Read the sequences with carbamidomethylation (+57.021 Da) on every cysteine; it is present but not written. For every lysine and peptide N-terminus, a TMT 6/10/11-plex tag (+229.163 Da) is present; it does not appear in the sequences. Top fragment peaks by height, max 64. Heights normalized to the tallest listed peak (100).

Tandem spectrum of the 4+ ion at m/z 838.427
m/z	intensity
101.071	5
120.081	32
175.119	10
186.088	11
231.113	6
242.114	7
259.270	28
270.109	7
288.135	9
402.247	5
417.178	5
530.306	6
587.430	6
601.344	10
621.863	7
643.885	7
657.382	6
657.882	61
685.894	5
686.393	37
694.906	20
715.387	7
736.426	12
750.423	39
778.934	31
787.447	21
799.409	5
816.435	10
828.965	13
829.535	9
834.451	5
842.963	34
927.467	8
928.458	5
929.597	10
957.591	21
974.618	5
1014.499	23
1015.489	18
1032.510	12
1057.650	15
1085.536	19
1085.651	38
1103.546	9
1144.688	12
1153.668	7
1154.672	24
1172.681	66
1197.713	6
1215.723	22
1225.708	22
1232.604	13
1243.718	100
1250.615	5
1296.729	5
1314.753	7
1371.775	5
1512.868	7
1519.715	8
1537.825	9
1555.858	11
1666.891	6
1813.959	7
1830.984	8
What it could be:
1. KQNQQSAAGQGQFGT(-h2o)EFASETNAQQVR	0.40
2. KQNQQSAAGQGQFGTE(-h2o)FASETNAQQVR	0.20
3. KQNQQSAAGQGQFGTEFASE(-h2o)TNAQQVR	0.20
4. KQNQQSAAGQGQFGTEFAS(-h2o)ETNAQQVR	0.05
These differ only in where the modification sits.
Protein: Small, acid-soluble spore protein gamma-type (sspE, P07784); Position in protein: 17-43; Species: Bacillus subtilis; Neutral mass: 3349.679 Da
Annotated peaks, assuming the first: 175.119: y1; 402.247: y3; 530.306: y4; 601.344: y5; 715.387: y6; 816.435: y7; 1032.510: y9; 1103.546: y10; 1250.615: y11; 1519.715: y14; 587.430: b1; 829.535: b3; 957.591: b4; 1085.651: b5; 1172.681: b6; 1243.718: b7; 1314.753: b8; 657.882: b8^2; 1371.775: b9; 686.393: b9^2; 750.423: b10^2; 778.934: b11^2; 842.963: b12^2; 799.409: y7-NH3; 927.467: y8-H2O; 928.458: y8-NH3; 1014.499: y9-H2O; 1015.489: y9-NH3; 1085.536: y10-H2O; 1232.604: y11-H2O; 1154.672: b6-H2O; 1225.708: b7-H2O; 834.451: b12-NH3^2; 929.597: a4; 1057.650: a5; 1144.688: a6; 1215.723: a7; 186.088: internal GQ; 270.109: internal GT(-h2o)E; 288.135: internal FGT(-h2o); 417.178: internal FGT(-h2o)E; 101.071: imm. Q; 120.081: imm. F

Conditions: The sample was taken from Bacillus subtilis PY79. Sample details: strain: PY79; material: mature spores; extract: high pH reversed-phase peptide fraction; fraction: 4. Proteins were digested with trypsin. Instrument | Orbitrap Fusion.